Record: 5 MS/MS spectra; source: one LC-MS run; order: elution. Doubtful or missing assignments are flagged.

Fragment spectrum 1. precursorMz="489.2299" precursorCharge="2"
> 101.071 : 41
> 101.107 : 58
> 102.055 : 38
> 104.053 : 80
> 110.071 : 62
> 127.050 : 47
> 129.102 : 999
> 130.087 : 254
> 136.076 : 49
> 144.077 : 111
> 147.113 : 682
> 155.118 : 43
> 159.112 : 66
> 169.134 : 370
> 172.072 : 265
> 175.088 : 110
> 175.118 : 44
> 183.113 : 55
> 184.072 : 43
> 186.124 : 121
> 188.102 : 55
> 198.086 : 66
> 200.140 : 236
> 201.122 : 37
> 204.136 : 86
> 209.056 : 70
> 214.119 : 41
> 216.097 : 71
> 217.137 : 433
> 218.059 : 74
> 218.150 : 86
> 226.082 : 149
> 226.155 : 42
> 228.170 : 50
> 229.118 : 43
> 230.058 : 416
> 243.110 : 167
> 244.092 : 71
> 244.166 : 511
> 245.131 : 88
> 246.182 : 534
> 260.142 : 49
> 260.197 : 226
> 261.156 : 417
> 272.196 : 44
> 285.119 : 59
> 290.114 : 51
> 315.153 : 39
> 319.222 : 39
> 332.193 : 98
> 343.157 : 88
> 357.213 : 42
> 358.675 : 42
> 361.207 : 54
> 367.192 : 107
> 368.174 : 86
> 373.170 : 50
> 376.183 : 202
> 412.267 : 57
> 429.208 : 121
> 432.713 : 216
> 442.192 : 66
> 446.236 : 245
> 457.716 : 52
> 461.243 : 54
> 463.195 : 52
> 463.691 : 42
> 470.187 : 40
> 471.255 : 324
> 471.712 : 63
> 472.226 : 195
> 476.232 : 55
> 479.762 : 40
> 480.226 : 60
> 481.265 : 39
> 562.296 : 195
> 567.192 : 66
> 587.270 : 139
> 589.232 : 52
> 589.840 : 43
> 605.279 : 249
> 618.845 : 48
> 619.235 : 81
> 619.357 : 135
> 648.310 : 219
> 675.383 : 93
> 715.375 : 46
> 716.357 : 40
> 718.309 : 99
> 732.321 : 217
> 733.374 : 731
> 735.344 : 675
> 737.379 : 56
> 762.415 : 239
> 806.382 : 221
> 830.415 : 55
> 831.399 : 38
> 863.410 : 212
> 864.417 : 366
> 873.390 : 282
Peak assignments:
147.113  y1
218.150  y2
332.193  y3
446.236  y4
648.310  y5
735.344  y6
368.174  y6++
806.382  y7
863.410  y8
172.072  b2
243.110  b3
129.102  y1-H2O
130.087  y1-NH3
200.140  y2-H2O
201.122  y2-NH3
429.208  y4-NH3
718.309  y6-NH3
226.082  b3-NH3
144.077  a2
480.226  prec-H2O++
198.086  int. GAS-H2O
216.097  int. GAS
101.107  immonium K
Assignment: NGASW(+15.99)NNAK
Probability correct: 0.90
Alternative assignments: -
Precursor mass error: +9.2 ppm
Precursor neutral mass: 976.445 Da

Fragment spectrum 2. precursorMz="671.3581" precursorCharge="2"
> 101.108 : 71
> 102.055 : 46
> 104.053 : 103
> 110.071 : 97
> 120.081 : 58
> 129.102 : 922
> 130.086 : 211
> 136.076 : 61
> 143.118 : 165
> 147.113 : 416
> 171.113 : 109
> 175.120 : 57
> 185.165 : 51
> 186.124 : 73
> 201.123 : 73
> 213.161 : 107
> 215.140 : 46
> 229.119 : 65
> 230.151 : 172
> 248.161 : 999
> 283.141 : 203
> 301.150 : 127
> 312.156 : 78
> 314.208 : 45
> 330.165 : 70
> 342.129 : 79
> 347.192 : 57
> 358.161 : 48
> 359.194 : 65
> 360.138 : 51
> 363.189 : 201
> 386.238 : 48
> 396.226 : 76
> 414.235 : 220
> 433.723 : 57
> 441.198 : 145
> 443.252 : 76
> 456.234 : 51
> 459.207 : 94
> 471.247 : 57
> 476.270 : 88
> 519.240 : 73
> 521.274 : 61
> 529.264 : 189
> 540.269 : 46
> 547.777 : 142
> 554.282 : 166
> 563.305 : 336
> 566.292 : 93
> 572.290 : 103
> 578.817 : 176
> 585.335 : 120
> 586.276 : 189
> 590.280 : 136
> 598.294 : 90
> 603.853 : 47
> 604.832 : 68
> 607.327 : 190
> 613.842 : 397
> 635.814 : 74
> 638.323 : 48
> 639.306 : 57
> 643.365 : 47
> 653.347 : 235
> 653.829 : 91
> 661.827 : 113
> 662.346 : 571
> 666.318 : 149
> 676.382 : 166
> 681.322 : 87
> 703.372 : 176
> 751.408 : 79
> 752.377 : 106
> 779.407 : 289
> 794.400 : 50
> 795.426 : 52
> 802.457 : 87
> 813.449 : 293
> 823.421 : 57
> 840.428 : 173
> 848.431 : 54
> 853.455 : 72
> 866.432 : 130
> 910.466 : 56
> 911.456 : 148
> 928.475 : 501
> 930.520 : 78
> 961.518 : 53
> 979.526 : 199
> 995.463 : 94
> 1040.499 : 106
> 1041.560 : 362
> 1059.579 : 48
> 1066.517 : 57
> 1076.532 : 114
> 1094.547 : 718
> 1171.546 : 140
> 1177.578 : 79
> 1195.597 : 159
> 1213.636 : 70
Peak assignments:
147.113  y1
248.161  y2
363.189  y3
476.270  y4
563.305  y5
676.382  y6
813.449  y7
928.475  y8
1041.560  y9
585.335  y10++
613.842  y11++
301.150  b3
414.235  b4
529.264  b5
666.318  b6
779.407  b7
866.432  b8
433.723  b8++
979.526  b9
1094.547  b10
547.777  b10++
1195.597  b11
598.294  b11++
129.102  y1-H2O
130.086  y1-NH3
230.151  y2-H2O
795.426  y7-H2O
910.466  y8-H2O
911.456  y8-NH3
456.234  y8-NH3++
604.832  y11-H2O++
283.141  b3-H2O
396.226  b4-H2O
848.431  b8-H2O
961.518  b9-H2O
1076.532  b10-H2O
1177.578  b11-H2O
386.238  a4
638.323  a6
751.408  a7
662.346  prec-H2O++
186.124  int. GK
201.123  int. IS
229.119  int. ID
312.156  int. IDT-H2O
314.208  int. ISI
330.165  int. IDT
101.108  immonium K
110.071  immonium H
Assignment: N(+0.98)GKIDHISIDTK
Probability correct: 0.99
Alternative assignments: -
Precursor mass error: +6.0 ppm
Precursor neutral mass: 1340.702 Da

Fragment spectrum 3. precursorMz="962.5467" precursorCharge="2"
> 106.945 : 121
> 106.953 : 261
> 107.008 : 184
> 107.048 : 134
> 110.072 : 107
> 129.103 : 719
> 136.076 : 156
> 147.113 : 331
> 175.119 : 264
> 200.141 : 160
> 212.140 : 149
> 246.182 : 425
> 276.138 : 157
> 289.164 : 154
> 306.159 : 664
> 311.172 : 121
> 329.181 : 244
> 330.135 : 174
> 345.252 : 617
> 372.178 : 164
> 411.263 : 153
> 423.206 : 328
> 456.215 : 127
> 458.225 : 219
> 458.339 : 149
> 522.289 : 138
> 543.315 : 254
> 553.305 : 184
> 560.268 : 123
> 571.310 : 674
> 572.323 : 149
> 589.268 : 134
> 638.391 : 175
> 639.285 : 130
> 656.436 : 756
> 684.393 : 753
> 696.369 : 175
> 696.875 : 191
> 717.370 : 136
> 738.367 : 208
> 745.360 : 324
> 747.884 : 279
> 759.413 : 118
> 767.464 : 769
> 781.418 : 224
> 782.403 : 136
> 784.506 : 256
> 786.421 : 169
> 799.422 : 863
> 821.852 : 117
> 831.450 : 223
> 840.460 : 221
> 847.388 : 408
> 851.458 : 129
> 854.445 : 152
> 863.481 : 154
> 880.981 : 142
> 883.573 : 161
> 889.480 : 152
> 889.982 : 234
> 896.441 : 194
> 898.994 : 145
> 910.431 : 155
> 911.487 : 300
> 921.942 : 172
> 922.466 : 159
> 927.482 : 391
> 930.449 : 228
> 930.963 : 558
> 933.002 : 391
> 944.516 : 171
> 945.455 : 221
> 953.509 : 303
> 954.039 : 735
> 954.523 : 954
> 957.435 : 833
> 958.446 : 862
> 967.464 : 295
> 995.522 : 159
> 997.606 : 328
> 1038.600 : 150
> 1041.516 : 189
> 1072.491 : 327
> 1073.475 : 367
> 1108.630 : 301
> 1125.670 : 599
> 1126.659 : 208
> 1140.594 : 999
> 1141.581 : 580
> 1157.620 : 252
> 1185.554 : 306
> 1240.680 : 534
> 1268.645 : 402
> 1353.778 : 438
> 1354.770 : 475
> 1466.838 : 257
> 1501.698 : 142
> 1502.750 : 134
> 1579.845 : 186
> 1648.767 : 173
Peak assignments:
147.113  y1
246.182  y2
345.252  y3
458.339  y4
656.436  y6
784.506  y7
883.573  y8
997.606  y9
1125.670  y10
1240.680  y11
1353.778  y12
1466.838  y13
200.141  b2
329.181  b3
458.225  b4
571.310  b5
684.393  b6
799.422  b7
927.482  b8
1041.516  b9
1140.594  b10
1268.645  b11
1579.845  b14
889.480  b16++
129.103  y1-H2O
767.464  y7-NH3
1108.630  y10-NH3
854.445  y15-NH3++
889.982  y16-NH3++
311.172  b3-H2O
553.305  b5-H2O
781.418  b7-H2O
782.403  b7-NH3
831.450  b15-NH3++
880.981  b16-NH3++
543.315  a5
954.039  prec-NH3++
372.178  int. EEL
411.263  int. PTIV
1354.770  y12 isotope
Assignment: KAEELLDQNVQPTIVVK
Probability correct: 0.75
Alternative assignments: -
Precursor neutral mass: 1923.079 Da

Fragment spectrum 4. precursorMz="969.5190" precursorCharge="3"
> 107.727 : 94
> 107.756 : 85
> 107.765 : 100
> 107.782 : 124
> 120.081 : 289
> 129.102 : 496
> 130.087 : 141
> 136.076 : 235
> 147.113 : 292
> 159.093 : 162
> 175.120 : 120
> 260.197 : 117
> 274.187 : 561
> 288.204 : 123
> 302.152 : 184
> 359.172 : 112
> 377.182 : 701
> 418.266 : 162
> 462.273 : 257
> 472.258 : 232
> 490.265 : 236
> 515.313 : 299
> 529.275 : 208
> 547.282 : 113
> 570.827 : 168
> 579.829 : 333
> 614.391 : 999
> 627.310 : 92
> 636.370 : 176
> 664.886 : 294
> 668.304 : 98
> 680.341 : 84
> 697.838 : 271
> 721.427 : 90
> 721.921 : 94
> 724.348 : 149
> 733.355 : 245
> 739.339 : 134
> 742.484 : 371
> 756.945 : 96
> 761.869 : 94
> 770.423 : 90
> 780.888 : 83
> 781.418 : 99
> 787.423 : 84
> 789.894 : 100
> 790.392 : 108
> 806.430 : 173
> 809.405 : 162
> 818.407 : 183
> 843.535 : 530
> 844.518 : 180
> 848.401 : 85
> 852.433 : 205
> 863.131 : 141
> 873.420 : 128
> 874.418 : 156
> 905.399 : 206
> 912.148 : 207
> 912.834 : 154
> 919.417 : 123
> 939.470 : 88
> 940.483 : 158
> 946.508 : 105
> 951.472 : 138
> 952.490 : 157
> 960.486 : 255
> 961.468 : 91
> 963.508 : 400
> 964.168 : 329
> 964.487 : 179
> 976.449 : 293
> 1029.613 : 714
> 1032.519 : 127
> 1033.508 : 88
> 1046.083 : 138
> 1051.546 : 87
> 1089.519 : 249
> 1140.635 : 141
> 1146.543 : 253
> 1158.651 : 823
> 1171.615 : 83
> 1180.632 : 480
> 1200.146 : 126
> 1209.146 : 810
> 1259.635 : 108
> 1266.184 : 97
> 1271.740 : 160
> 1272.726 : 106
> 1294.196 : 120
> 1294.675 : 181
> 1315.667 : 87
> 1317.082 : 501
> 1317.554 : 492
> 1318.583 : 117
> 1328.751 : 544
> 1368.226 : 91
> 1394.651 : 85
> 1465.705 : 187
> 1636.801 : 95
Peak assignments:
147.113  y1
260.197  y2
418.266  y4
614.391  y6
742.484  y7
843.535  y8
1029.613  y9
515.313  y9++
1158.651  y10
579.829  y10++
1271.740  y11
636.370  y11++
1328.751  y12
664.886  y12++
721.427  y13++
756.945  y14++
1180.632  y22++
1209.146  y23++
1294.196  y25++
863.131  y25+++
377.182  b4
490.265  b5
547.282  b6
960.486  b10
1394.651  b14
697.838  b14++
1465.705  b15
733.355  b15++
789.894  b16++
818.407  b17++
939.470  b19++
1032.519  b20++
129.102  y1-H2O
130.087  y1-NH3
1140.635  y10-H2O
570.827  y10-H2O++
1171.615  y22-H2O++
1200.146  y23-H2O++
302.152  b3-H2O
359.172  b4-H2O
472.258  b5-H2O
529.275  b6-H2O
724.348  b15-H2O++
780.888  b16-H2O++
809.405  b17-H2O++
1315.667  b26-NH3++
462.273  a5
963.508  prec-H2O+++
120.081  immonium F
159.093  immonium W
790.392  b16++ isotope
Assignment: ATFGIGP(+15.99)GDKATFDALGIEWTKPVGTIK
Probability correct: 0.25
Alternative assignments: -
Precursor neutral mass: 2905.535 Da

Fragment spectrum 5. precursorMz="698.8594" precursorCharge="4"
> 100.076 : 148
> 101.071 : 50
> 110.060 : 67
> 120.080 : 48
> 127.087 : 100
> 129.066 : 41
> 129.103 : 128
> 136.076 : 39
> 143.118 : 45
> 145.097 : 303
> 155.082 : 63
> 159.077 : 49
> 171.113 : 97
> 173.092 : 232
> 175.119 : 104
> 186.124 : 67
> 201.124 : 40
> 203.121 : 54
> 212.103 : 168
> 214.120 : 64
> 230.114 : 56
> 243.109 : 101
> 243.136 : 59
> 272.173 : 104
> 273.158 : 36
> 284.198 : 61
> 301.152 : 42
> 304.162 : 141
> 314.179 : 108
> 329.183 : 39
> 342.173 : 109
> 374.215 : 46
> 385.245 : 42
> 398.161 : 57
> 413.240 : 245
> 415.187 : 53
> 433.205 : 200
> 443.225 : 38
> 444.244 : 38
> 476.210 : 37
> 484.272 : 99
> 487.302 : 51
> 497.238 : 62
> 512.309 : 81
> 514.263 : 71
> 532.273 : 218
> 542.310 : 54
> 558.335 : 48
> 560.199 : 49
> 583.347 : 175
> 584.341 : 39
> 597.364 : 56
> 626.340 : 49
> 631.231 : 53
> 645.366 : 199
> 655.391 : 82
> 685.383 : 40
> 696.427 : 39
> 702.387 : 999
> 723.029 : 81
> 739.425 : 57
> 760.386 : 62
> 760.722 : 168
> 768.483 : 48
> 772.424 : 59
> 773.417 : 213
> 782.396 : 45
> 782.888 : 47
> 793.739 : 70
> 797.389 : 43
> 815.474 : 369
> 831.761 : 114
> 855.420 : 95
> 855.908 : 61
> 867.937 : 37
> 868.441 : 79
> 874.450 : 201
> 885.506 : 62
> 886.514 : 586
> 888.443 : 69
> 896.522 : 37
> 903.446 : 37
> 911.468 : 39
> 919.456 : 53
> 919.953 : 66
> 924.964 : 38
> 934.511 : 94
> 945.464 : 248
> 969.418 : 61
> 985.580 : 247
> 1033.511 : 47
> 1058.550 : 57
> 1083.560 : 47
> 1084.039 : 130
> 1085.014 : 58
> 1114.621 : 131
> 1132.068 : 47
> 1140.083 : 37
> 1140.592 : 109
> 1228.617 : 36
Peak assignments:
175.119  y1
304.162  y2
433.205  y3
532.273  y4
773.417  y7
888.443  y8
945.464  y9
1058.550  y10
919.456  y17++
1140.083  y21++
760.386  y21+++
173.092  b2
230.114  b3
301.152  b4
514.263  b6
542.310  b11++
867.937  b17++
314.179  y5-H2O++
155.082  b2-H2O
212.103  b3-H2O
497.238  b6-NH3
145.097  a2
273.158  a4
243.109  int. GAN
329.183  int. ITN
101.071  immonium Q
919.953  y17++ isotope
Assignment: ATGANVITNIKDLSAQDLGDAGLVEER + a sodium ion in place of a proton (+21.982 Da) (site open)
Probability correct: 0.90
Alternative assignments: -
Precursor neutral mass: 2791.408 Da

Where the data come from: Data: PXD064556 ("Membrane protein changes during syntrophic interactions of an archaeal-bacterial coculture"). The study covers Nitratidesulfovibrio vulgaris str. Hildenborough and Methanococcus maripaludis S2. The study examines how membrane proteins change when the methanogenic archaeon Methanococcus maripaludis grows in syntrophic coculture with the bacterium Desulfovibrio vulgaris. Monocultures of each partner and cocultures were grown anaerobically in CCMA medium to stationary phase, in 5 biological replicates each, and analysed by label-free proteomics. Sample conditions: treatment: monoculture; material: whole cells; medium: CCMA medium, anaerobic, 37 °C; time: stationary phase. Peptides were produced with trypsin as the protease. Instrument: Orbitrap Exploris 480 (fragmentation by HCD).